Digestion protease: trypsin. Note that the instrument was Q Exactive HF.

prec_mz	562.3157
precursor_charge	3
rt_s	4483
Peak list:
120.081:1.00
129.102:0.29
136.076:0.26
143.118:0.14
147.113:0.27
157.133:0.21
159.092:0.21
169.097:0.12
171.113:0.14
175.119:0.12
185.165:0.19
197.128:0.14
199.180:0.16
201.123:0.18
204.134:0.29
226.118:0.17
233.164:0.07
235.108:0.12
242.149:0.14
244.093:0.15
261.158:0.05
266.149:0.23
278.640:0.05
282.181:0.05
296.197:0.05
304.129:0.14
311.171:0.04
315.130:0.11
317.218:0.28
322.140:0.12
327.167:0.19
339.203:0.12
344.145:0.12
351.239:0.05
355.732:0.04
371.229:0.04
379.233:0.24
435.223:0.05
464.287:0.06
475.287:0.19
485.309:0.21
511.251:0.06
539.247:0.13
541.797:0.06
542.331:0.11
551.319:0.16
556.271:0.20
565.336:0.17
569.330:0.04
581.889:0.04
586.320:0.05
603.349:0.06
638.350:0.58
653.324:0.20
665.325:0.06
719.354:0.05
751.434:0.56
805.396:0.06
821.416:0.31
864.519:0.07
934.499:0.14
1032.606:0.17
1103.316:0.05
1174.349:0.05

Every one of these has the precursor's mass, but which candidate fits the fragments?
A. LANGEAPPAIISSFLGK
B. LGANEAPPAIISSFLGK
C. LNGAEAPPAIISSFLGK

Option B. Matching the b and y ions to the spectrum gives 14 for A, 16 for B and 14 for C.

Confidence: 99%
Fragment annotation:
147.113	y1
204.134	y2
317.218	y3
464.287	y4
551.319	y5
638.350	y6
751.434	y7
864.519	y8
1032.606	y10
565.336	y11++
171.113	b2
242.149	b3
556.271	b6
653.324	b7
821.416	b9
934.499	b10
129.102	y1-H2O
539.247	b6-NH3
143.118	a2
169.097	AP internal
201.123	IS internal
233.164	FL-CO internal
235.108	SF internal
244.093	NE internal
261.158	FL internal
266.149	APP internal
282.181	PAI internal
304.129	SSF-H2O internal
315.130	ANE internal
322.140	SSF internal
379.233	PPAI internal
435.223	ISSF internal
569.330	PAIISS internal
120.081	Imm-F